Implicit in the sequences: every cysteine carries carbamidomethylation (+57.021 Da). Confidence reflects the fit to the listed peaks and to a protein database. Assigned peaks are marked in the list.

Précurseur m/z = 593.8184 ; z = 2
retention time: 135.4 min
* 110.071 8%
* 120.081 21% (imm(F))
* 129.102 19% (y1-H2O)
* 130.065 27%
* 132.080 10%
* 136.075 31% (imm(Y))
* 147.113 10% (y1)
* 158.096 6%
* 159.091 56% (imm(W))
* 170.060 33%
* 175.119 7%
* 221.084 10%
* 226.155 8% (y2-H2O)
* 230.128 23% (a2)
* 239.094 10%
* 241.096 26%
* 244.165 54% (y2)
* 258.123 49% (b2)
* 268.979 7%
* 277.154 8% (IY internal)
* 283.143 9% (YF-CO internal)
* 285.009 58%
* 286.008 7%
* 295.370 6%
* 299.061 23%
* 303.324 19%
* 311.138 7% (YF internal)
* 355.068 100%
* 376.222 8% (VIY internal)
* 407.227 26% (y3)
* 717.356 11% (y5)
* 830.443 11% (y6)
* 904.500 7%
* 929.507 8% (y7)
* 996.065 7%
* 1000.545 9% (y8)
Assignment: WAVIYFYPK
Conf.: 99%
Modifications: none
Chemical formula: C63H83N11O12
Calculated monoisotopic mass: 1185.6223 Da
Precursor error: -0.0 ppm
Bond coverage: 7 of 8
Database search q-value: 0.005
Measured neutral mass: 1185.622 Da
Residues the ladder does not order: Y5-F6

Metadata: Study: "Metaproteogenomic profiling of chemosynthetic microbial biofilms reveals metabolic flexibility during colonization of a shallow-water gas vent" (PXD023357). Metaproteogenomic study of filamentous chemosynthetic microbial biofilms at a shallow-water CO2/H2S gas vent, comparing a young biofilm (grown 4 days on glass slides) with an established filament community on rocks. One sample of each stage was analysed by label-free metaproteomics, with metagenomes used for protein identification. Conditions of this sample: organism: microbial mat metagenome (Epsilon- and Gammaproteobacteria); material: filamentous microbial biofilm; setting: shallow-water marine gas vent, about 3 m depth; extract: total protein, Laemmli buffer and urea, in-gel trypsin digest; method: label-free nanoLC-MS/MS, C18, Q Exactive HF, data-dependent acquisition. Cleavage enzyme: trypsin.